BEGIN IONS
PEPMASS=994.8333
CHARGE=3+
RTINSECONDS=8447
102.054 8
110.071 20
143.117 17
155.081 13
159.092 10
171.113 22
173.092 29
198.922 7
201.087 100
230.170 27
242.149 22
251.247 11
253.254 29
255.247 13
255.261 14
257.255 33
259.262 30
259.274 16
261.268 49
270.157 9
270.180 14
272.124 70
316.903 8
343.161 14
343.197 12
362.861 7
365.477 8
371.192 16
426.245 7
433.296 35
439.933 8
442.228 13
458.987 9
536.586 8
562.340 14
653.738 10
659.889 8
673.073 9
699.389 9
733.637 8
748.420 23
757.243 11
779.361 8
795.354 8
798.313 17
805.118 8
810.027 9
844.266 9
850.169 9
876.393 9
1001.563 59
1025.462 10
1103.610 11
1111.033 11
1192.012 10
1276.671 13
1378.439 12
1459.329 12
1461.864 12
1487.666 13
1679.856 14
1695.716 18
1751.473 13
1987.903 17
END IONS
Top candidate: AEAVAVVADSDWNHLQSSTPGVWEGK[TMT6plex], probability 90%
Precursor mass error: +2.0 ppm; Backbone bonds with an ion: 9 of 25; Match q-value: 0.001; Neutral mass: 2981.478 Da; Residues the ladder does not order: A1-E2, V6-Q16, S17-T19, P20-V22, G25-K26
Assignments: 102.054 imm(E) | 110.071 imm(H) | 159.092 imm(W) | 173.092 a2 | 201.087 b2 | 230.170 cleaved tag | 242.149 int. AVA | 270.180 int. VAV | 272.124 b3 | 343.161 int. STPG | 343.197 a4 | 371.192 b4 | 433.296 y2 | 442.228 b5 | 562.340 y3 | 748.420 y4 | 1001.563 y7 | 1276.671 y10

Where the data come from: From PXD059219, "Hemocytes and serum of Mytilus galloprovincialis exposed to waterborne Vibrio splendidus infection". Sample organism: Mytilus galloprovincialis. The digestion used trypsin. The instrument was LTQ Orbitrap Elite.